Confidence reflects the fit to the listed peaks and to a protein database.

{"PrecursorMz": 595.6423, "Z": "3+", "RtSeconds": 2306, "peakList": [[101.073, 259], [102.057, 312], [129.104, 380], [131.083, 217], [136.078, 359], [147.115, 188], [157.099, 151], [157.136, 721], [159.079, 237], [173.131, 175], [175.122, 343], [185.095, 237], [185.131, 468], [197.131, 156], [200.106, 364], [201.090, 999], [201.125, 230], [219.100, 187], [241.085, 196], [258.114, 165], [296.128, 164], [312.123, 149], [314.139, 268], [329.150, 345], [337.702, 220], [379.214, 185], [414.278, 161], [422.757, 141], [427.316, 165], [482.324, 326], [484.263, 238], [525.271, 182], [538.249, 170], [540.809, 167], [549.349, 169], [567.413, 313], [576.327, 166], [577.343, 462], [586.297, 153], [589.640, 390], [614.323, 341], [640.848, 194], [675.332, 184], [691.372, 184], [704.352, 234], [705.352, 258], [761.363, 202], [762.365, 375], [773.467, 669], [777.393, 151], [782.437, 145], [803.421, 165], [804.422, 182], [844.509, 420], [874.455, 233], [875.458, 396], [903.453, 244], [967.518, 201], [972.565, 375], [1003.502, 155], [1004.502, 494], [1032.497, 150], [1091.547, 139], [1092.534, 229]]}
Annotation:
- a1, 101.073
- imm(E), 102.057
- y1, 175.122
- y9^2, 484.263
- y10^2, 540.809
- y11^2, 576.327
- p-18^3, 589.640
- y12^2, 640.848
- y13^2, 691.372
- y7, 782.437
- y9, 967.518
Putative peptide: QSSTTEAIGQAVAH[Carbamidomethyl]TAR (35%)

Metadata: Recorded for this sample: material: bacterial cells; medium: meat simulation medium; time: exponential growth phase. Enzyme: trypsin. Instrument: Q Exactive HF-X, HCD.